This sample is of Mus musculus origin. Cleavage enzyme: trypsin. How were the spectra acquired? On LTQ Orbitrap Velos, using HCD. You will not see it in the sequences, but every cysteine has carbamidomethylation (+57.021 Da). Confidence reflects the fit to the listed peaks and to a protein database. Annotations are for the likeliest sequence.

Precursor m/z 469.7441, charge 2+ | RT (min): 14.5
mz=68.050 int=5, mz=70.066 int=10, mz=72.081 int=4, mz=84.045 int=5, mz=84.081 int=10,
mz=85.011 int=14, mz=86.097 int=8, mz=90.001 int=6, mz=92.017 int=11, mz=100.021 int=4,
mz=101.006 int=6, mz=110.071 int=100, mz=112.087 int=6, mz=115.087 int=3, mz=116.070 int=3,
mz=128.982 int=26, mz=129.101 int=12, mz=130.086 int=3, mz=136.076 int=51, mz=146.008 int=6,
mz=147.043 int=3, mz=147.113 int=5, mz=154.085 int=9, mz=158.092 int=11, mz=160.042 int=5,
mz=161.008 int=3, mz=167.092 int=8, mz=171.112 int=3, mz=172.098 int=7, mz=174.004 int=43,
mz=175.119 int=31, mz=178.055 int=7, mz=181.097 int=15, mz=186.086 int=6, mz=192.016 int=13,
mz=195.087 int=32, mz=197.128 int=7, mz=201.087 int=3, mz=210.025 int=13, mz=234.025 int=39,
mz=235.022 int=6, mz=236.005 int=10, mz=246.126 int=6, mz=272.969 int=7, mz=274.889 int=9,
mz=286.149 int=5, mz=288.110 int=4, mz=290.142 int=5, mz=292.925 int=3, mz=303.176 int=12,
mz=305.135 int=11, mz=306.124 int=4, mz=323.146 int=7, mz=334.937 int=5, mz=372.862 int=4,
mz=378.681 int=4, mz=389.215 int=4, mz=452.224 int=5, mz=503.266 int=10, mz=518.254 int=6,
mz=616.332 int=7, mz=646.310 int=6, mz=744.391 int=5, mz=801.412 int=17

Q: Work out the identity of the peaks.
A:
imm(E-H2O) 84.045
imm(L/I) 86.097
imm(H) 110.071
imm(R-NH3) 112.087
y1-NH3 158.092
a2 167.092
y1 175.119
b2 195.087
y3-NH3 286.149
y3 303.176
b3-H2O 305.135
b3-NH3 306.124
b3 323.146
y5 503.266
y6 616.332
y7 744.391
y8 801.412

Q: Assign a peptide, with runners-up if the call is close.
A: HGQLAEAGR
Assignment confidence: 0.99
Also possible: none found

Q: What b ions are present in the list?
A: b2 and b3.

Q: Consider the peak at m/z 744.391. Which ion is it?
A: m/z 744.391 is y7: the last 7 residues (QLAEAGR), charge 1+.

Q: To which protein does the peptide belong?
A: HECT-type E3 ubiquitin transferase (Herc1, E9PZP8), residues 4005 to 4013.

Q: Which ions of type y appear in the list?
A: y1, y3, y5, y6, y7 and y8.